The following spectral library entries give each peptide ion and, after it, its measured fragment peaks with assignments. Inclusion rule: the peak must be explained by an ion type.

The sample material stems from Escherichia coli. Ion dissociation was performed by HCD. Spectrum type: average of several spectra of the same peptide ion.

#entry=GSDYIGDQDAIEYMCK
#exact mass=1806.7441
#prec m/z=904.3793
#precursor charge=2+
Product m/z  intensity  Ion
127.0501  66  b2-H2O
129.1022  99  y1-H2O
130.0863  36  y1-NH3
136.0757  1000  imm(Y)
145.0606  47  b2
147.1127  98  y1
171.1126  43  int IG
185.1283  46  int AI
242.0771  544  b3-H2O
243.1334  87  int IE
250.1219  271  y2
251.1024  300  int DY-CO
260.0876  677  b3
279.0971  105  int DY
293.1120  269  int EY
381.1621  222  y3
395.1559  651  a4
416.1418  65  int GDQD
423.1505  315  b4
544.2254  454  y4
673.2688  425  y5
786.3523  139  y6
857.3905  172  y7
972.4189  136  y8
1100.4810  100  y9
1272.5226  763  y11
1385.6130  166  y12
END
How sure: 0.99

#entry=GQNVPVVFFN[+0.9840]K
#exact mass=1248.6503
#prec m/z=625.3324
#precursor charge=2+
Product m/z  intensity  Ion
101.0709  131  imm(Q)
120.0809  636  imm(F)
129.1025  445  y1-H2O
130.0865  261  y1-NH3
147.1130  406  y1
158.0925  156  a2
169.0610  364  b2-NH3
186.0875  1000  b2
186.1232  287  int NV-CO
214.1192  84  int NV
219.1498  87  int VF-CO
244.1295  116  y2-H2O
247.1446  107  int VF
262.1395  389  y2
283.1040  333  b3-NH3
300.1305  462  b3
409.2091  297  y3
443.2660  215  int PVVF
556.2777  319  y4
655.3467  167  y5
851.4685  251  y7
END
How sure: 0.99

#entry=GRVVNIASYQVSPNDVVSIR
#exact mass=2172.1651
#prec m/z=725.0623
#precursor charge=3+
Product m/z  intensity  Ion
175.1189  309  y1
375.2358  181  y3
450.2510  259  y8^2
474.3050  160  y4
573.3732  168  y5
611.3966  134  a6
639.3970  172  b6
710.4330  315  b7
779.4548  300  b8-H2O
797.4643  450  b8
802.4467  170  y7
899.4958  1000  y8
932.5283  126  a9
960.5278  232  b9
986.5265  999  y9
1085.5963  454  y10
1088.5850  387  b10
END
How sure: 0.99